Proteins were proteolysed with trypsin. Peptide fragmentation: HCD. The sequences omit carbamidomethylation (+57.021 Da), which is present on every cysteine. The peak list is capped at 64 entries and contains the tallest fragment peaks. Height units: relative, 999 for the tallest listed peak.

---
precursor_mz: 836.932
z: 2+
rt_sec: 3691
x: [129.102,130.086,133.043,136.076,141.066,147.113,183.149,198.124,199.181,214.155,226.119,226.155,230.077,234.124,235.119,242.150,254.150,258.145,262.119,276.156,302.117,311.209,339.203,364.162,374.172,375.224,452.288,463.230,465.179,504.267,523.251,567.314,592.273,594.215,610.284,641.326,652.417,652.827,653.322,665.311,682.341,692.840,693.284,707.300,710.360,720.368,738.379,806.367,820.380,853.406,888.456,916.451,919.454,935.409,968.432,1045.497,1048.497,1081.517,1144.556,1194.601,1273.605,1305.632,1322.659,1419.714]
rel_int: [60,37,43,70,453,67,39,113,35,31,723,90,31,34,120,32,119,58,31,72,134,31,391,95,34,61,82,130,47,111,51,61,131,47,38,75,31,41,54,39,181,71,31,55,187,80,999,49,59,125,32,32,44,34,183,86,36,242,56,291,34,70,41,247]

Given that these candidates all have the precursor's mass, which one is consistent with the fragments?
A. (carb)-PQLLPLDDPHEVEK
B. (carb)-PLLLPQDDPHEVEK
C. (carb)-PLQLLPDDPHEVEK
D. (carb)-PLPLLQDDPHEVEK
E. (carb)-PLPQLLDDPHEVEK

Option: E; peptide: (carb)-PLPQLLDDPHEVEK.

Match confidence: very high
Matched peaks: 738.379 = y6, 226.119 = internal PQ, 141.066 = b1, 339.203 = internal LPQ, 1194.601 = y10, 1419.714 = y12, 1081.517 = y9, 710.360 = y12++, 968.432 = y8, 682.341 = internal PQLLDD, 592.273 = internal PHEVE, 463.230 = internal PHEV, 853.406 = y7, 235.119 = internal PH, 254.150 = b2, 198.124 = internal PQ-CO, 504.267 = y4, 364.162 = internal PHE, 226.155 = a2, 452.288 = internal LPQL, 720.368 = y6-H2O, 641.326 = y5, 276.156 = y2, 1305.632 = y11-NH3, 147.113 = y1, 375.224 = y3, 567.314 = internal PQLLD, 129.102 = y1-H2O, 258.145 = y2-H2O, 653.322 = y11-NH3++, 652.827 = y11-H2O++, 1322.659 = y11, 130.086 = y1-NH3, 242.150 = internal QL, 214.155 = internal QL-CO